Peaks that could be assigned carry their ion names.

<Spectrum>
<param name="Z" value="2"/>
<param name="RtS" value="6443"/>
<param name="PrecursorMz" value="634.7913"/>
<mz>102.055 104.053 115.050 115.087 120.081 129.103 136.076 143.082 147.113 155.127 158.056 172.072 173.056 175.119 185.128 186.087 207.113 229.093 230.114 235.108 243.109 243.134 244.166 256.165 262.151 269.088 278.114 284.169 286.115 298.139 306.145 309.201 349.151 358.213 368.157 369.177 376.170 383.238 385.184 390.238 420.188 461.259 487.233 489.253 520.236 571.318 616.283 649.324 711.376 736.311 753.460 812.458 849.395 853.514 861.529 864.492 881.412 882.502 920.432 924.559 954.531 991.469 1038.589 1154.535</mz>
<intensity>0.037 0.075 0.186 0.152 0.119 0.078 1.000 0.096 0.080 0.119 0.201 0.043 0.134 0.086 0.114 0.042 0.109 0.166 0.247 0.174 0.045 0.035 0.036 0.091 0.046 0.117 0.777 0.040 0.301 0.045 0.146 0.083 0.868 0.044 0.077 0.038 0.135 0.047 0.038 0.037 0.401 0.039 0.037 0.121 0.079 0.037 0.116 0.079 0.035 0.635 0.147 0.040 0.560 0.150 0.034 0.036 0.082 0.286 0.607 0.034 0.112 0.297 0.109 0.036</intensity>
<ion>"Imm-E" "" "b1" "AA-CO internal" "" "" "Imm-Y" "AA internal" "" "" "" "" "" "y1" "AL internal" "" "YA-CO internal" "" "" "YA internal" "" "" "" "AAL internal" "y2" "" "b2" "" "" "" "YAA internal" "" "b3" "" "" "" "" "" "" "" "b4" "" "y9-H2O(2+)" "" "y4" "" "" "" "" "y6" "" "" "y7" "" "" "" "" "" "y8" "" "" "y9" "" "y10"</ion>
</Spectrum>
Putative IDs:
1. [Carbamyl]-AYAALTDEESR (0.99)
Modified residues: carbamylation on the N-terminus | Monoisotopic mass: 1267.5681 Da | Bonds covered: 8 of 10 | Protein: Translocation protein SEC63 homolog (SEC63, Q9UGP8) | Residues: 148-158 | Protein's organism: Homo sapiens | Observed mass: 1267.568 Da | Order not fixed by the main ion series: T6-D7

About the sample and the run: Organism of origin: Homo sapiens. The sample: material: cells; strain: 143B.TK- and its rho0 derivative (mixed); method: SILAC labelling, Q Exactive; silac mix: rho0 cells versus parental 143B.TK- cells. Digestion: trypsin. Note that fragmentation was by HCD.